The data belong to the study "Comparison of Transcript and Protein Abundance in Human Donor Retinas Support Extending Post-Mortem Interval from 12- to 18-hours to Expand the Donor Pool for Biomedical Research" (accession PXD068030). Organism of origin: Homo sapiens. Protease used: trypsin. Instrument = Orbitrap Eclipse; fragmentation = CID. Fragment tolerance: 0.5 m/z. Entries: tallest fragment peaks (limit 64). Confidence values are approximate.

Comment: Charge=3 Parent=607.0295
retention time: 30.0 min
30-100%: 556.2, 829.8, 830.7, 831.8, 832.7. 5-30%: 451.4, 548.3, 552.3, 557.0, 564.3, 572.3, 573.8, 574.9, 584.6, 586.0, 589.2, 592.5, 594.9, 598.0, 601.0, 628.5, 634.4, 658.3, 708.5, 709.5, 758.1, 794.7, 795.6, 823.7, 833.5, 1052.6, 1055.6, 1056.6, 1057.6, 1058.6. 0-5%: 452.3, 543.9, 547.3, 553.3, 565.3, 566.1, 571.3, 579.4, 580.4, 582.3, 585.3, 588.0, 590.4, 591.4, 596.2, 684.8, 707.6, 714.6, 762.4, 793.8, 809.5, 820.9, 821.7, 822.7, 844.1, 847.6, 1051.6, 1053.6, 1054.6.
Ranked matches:
- [TMTpro]-SGN[Deamidated]K[TMTpro]DGVTK[TMTpro] - 0.98
Monoisotopic mass: 1818.0669 Da; Error: -0.1 ppm; Intensity explained: 20%; From protein: Isoform 4 of Microtubule-associated protein 2 (MAP2, P11137-4); Protein positions: 226-234; Taxon: Homo sapiens; Neutral mass: 1818.067 Da; Order not fixed by the main ion series: G2-N3, K4-D5, G6-V7
Marked peaks:
m/z 556.2: b5²⁺
m/z 708.5: y4
m/z 628.5: y6²⁺
m/z 564.3: b3
m/z 451.4: y1
m/z 634.4: b7²⁺ or y3-NH3
m/z 552.3: y2
m/z 709.5: y4 isotope
m/z 714.6: y8²⁺
m/z 553.3: y2 isotope
m/z 452.3: y1 isotope
m/z 565.3: b3 isotope